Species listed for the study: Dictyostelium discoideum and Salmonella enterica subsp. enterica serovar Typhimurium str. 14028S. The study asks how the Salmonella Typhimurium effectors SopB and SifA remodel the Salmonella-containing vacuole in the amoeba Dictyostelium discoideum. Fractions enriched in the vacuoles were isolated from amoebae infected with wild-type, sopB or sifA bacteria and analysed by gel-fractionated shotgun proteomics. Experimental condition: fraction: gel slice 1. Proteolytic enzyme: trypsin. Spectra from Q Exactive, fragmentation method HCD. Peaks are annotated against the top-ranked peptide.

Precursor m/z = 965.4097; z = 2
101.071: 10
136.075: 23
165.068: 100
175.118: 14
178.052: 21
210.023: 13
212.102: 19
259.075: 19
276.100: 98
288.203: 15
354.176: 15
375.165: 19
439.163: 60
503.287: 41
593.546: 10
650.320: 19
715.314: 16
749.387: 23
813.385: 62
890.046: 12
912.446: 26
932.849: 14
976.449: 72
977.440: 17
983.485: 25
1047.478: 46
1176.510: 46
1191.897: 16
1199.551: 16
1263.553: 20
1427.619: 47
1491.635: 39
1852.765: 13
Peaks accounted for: imm Q 101.071 | imm Y 136.075 | y1 175.118 | b2-CH4SO 212.102 | b2-NH3 259.075 | b2 276.100 | y2 288.203 | b3-CH4SO 375.165 | b3 439.163 | y4 503.287 | y5 650.320 | y6-CH4SO 749.387 | y6 813.385 | y7-CH4SO 912.446 | y7 976.449 | y8-CH4SO 983.485 | y8 1047.478 | y9 1176.510 | y10-CH4SO 1199.551 | y10 1263.553 | y12 1491.635
Assignment: M(ox)QYNNSEAYYM(ox)SQLR
Match probability: 99%
Not ruled out: nothing close
Mods: oxidation on M1 and oxidation on M11
Chemical formula: C81H120N22O29S2
Theoretical neutral mass: 1928.8033 Da
Explained intensity: 71%
Cleavages seen: 11 of 14
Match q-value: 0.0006
Source protein: Dynein heavy chain, cytoplasmic (dhcA, P34036)
Location: 666-680
Species: Dictyostelium discoideum
Measured neutral mass: 1928.805 Da